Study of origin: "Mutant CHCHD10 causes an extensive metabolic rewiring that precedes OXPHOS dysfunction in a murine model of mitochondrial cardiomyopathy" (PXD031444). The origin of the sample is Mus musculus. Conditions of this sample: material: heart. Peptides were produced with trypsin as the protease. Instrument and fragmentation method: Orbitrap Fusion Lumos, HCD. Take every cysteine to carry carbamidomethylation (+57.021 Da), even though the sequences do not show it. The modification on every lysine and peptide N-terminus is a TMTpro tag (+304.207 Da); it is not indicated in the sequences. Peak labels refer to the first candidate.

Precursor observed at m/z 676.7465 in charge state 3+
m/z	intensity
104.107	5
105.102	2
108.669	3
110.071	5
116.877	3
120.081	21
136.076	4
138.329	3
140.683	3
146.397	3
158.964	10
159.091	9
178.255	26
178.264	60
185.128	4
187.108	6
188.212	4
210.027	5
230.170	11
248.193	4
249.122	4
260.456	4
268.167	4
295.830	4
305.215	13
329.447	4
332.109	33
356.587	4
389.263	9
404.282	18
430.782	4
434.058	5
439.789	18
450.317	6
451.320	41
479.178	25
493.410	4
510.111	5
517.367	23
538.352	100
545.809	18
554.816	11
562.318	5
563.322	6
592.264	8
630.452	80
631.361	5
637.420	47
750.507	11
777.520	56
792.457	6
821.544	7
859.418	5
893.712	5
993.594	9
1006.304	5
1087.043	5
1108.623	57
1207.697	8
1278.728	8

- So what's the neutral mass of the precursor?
  2027.218 Da, where the mass equals 3 times (m/z − 1.00728).

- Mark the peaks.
  451.320,y1 +K
538.352,y2 +S
637.420,y3 +V
750.507,y4 +L
821.544,y5 +A
404.282,b1 +V
517.367,b2 +L
630.452,b3 +L
777.520,b4 +F
993.594,b6 +TD
1108.623,b7 +D
1207.697,b8 +V
1278.728,b9 +A
185.128,int(AL)
187.108,int(VS)
249.122,int(FT)
332.109,int(TDD)
479.178,int(FTDD)
120.081,F immonium
305.215,whole tag

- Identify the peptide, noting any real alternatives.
  VLLFTDDVALVSK, 0.99

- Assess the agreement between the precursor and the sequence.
  Computed m/z 676.7461, giving +0.6 ppm error.

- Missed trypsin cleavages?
  Missed cleavages: none.

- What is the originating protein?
  Intermembrane lipid transfer protein VPS13C (Vps13c, Q8BX70), residues 3056 to 3068.

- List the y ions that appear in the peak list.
  y1, y2, y3, y4 and y5.